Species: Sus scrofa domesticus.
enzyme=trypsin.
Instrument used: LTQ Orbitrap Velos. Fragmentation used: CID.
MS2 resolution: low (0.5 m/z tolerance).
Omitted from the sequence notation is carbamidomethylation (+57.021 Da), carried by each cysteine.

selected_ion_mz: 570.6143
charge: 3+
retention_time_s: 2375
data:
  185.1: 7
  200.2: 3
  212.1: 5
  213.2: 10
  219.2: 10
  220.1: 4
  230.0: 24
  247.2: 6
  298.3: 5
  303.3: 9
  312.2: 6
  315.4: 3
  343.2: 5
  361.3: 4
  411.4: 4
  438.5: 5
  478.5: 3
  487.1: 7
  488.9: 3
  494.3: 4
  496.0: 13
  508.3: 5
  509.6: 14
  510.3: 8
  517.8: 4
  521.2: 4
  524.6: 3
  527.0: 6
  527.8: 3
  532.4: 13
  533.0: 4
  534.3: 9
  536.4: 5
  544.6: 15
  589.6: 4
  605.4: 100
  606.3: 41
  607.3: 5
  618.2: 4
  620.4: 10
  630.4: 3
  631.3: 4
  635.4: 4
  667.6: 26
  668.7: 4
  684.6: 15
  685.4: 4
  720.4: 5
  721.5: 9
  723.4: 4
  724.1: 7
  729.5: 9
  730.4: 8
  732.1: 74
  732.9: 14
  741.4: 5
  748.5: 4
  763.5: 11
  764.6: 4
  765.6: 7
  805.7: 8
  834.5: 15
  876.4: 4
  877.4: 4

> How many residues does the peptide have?
Length: 13 residues.

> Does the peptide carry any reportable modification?
No modification to report.

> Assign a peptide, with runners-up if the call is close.
DNIKNYKNDPFWR [good]

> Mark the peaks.
b2-H2O 212.1
b2-NH3 213.2
b2 230.0
y4^2+ 303.3
b8^2+ 496.0
y3 508.3
y12^3+ 532.4
b9-H2O^2+ 544.6
y4 605.4
y4 isotope 606.3
y9^2+ 620.4
y10^2+ 684.6
y5 720.4
y11-H2O^2+ 732.1
b6 748.5
y6 834.5
b7 876.4

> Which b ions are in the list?
b2, b6, b7 and b8.

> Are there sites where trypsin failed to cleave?
2, on the C-terminal side of K4 and K7.